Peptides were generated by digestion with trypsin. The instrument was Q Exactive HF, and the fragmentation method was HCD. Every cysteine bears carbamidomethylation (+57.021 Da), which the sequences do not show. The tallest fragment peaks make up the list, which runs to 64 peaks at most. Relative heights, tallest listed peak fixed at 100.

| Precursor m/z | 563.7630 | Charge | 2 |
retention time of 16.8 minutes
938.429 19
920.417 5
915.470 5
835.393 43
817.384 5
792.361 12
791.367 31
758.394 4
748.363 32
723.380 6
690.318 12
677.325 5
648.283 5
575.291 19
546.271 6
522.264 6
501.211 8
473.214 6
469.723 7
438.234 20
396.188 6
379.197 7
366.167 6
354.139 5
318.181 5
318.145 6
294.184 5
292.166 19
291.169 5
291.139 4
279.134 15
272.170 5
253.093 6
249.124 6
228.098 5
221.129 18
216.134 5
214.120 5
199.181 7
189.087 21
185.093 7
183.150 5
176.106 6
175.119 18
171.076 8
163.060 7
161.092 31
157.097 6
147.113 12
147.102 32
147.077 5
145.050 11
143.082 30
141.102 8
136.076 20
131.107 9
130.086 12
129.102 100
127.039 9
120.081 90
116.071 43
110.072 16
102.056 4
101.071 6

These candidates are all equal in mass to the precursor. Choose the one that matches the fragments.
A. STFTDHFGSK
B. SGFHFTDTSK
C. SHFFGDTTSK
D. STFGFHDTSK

Chosen: A (STFTDHFGSK).

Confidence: very strong
Identified fragments:
- y1+ +K, 147.113
- y3+ +GS, 291.169
- y4+ +F, 438.234
- y5+ +H, 575.291
- y6+ +D, 690.318
- y7+ +T, 791.367
- y7++, 396.188
- y8+ +F, 938.429
- y8++, 469.723
- b2+ +ST, 189.087
- y1-H2O+, 129.102
- y1-NH3+, 130.086
- y2-H2O+, 216.134
- y8-H2O+, 920.417
- b2-H2O+, 171.076
- b3-H2O+, 318.145
- a2+, 161.092
- internal TDH, 354.139
- internal FTDH, 501.211
- H immonium, 110.072
- F immonium, 120.081